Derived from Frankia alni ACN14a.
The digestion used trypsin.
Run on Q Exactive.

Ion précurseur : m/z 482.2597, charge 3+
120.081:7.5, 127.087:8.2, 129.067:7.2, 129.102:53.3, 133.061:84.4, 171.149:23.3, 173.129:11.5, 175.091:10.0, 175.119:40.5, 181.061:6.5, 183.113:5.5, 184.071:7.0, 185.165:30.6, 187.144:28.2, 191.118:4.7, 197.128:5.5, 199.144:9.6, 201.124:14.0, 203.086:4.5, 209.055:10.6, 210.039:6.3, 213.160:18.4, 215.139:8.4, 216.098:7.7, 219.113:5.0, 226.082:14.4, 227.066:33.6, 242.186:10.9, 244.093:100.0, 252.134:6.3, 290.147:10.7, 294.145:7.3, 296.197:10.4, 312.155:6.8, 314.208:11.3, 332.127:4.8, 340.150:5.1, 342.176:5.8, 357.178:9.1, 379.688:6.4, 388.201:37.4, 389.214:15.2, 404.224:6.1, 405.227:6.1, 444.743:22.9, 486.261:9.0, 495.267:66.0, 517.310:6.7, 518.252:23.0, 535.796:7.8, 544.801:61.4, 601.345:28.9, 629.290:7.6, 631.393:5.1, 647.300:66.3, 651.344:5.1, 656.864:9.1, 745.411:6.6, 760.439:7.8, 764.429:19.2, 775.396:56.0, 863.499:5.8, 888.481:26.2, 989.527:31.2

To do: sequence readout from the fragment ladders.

For precursor m/z 482.2597 and charge 3+: neutral mass 1443.757 Da.

For the y series, read from the C-terminus and start from water plus a proton (19.018):
y1 175.119: +156.101 = R
y2 290.147: +115.028 = D
y3 389.214: +99.067 = V
y4 518.252: +129.038 = E
y5 647.300: +129.048 = E
y6 775.396: +128.096 = K
y7 888.481: +113.085 = L/I
y8 989.527: +101.046 = T
Between the last y ion and the whole peptide (MH+): 455.24 = residues left unassigned

Starting from a proton (1.007), the b series reads from the N-terminus:
b2 244.093: +243.086 = maybe D + Q, or E + N, or G + W; order not shown
b3 357.178: +113.085 = L/I

Across the two ladders, b 357.178 to the complement of y 989.527: 99.07 = V

Sequence with mass gaps: <243.086>LVTLKEEVDR. L = Leu or Ile.

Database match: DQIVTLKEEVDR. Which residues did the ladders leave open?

DQ accounts for the 243.086 gap (calc. 243.086).
Calculated mass 1443.757 Da; observed 1443.757 Da.

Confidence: almost certain
Annotated peaks: 244.093 b2 | 647.300 y5 | 495.267 y8++ | 544.801 y9++ | 775.396 y6 | 175.119 y1 | 388.201 y6++ | 227.066 b2-NH3 | 989.527 y8 | 185.165 int. IV-CO | 601.345 y10++ | 187.144 int. TL-CO | 888.481 y7 | 518.252 y4 | 444.743 y7++ | 213.160 int. IV | 389.214 y3 | 226.082 b2-H2O | 201.124 int. VT | 173.129 int. VT-CO | 314.208 int. IVT | 242.186 int. LK | 290.147 y2 | 296.197 int. IVT-H2O | 656.864 y11-NH3++ | 357.178 b3 | 486.261 y8-H2O++ | 215.139 int. TL | 535.796 y9-H2O++ | 216.098 a2 | 629.290 y5-H2O | 379.688 y6-NH3++ | 197.128 int. TL-H2O | 183.113 int. VT-H2O | 340.150 b3-NH3